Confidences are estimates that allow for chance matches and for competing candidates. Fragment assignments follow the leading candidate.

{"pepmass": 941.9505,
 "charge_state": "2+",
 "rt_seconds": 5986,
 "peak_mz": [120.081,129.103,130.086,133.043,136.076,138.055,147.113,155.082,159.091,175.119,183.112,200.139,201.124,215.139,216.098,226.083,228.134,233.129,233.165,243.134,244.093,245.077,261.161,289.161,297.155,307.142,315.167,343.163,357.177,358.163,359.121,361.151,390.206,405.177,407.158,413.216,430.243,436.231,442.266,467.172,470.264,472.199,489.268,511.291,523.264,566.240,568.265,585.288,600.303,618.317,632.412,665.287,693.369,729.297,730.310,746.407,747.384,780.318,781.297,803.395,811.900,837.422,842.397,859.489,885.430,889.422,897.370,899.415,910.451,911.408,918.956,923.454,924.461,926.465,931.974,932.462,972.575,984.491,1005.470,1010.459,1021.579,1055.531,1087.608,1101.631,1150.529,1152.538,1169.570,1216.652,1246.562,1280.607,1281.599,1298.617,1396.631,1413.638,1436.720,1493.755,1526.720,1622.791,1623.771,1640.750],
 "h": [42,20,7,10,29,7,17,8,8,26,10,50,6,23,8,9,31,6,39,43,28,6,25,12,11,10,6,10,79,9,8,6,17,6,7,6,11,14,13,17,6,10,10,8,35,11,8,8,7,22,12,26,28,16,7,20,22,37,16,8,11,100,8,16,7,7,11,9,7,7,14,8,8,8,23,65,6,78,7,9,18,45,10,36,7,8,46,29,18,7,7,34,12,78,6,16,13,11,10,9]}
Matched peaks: 120.08 = imm(F); 175.12 = y(1); 183.11 = internal LS-H2O; 200.14 = internal NI-CO; 201.12 = internal LS; 215.14 = a(2); 216.10 = internal EN-CO; 226.08 = internal EN-H2O; 228.13 = internal NI; 243.13 = b(2); 244.09 = internal EN; 245.08 = internal DE; 289.16 = y(2); 315.17 = internal GSGL; 343.16 = internal NID; 357.18 = b(3); 358.16 = internal IDE; 359.12 = internal DEN; 436.23 = y(3); 442.27 = a(4); 470.26 = b(4); 523.26 = y(4); 568.27 = b(5)-NH3; 585.29 = b(5); 693.37 = y(6); 837.42 = y(8); 899.42 = b(8); 984.49 = y(9); 1055.53 = y(10); 1152.54 = y(11)-NH3; 1169.57 = y(11); 1280.61 = y(12)-H2O; 1281.60 = y(12)-NH3; 1298.62 = y(12); 1396.63 = y(13)-NH3; 1413.64 = y(13); 1526.72 = y(14); 1640.75 = y(15)
Peptide call: IENIDENAFGSGLSFNR
Conf.: confident, 99%
Competing matches: none in contention
Mods: none
Formula: C81H123N23O29
Calculated monoisotopic mass: 1881.8857 Da
Precursor error: +0.4 ppm
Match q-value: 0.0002
From protein: Uncharacterized protein (GEV33_013483, A0A8J6H768)
Species: Tenebrio molitor
Neutral mass: 1881.886 Da

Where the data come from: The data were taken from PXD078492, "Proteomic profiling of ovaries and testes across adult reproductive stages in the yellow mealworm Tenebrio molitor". Source species: Tenebrio molitor. The sample: material: ovary; time: 1 days post-eclosion. The proteins underwent trypsin digestion. Fragmentation was carried out by HCD, with Q Exactive HF as the instrument.